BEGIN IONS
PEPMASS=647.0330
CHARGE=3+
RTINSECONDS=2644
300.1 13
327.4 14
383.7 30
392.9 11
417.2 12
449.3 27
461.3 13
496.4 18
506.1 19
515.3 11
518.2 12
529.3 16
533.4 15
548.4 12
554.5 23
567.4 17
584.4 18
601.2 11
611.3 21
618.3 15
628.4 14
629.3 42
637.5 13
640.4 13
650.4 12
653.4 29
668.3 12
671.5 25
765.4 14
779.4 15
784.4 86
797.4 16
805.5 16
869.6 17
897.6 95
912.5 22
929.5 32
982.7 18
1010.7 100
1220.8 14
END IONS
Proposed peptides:
#1 RTAALASLLLPLVGEATEN, 90%
Modifications: none
Molecular formula: C85H147N23O28
Monoisotopic mass: 1938.0786 Da
Error: -0.7 ppm
Bonds covered: 7 of 18
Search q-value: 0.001
Measured neutral mass: 1938.077 Da
Order not shown by the fragments: R1-A6, V13-N19
Marked peaks: 392.9: b8^2 | 417.2: y4-NH3 | 449.3: b9^2 | 506.1: b10^2 | 554.5: b11^2 | 567.4: b6-NH3 | 584.4: b6 | 611.3: b12^2 | 653.4: b7-H2O | 671.5: b7 | 784.4: b8 | 897.6: b9 | 929.5: y9 | 1010.7: b10 | 1220.8: b12

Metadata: Experimental condition: run type: fraction series; organism: Candidatus Nanohaloarchaeum antarcticus with Halorubrum lacusprofundi (enrichment co-culture); material: cells (whole cell protein extract); extract: SDS-PAGE gel slice, in-gel trypsin digest; fraction: gel slice below 52 kDa. Digested with trypsin. MS used: Orbitrap Fusion Lumos. Fragment masses are of low resolution, good to about 0.5 m/z.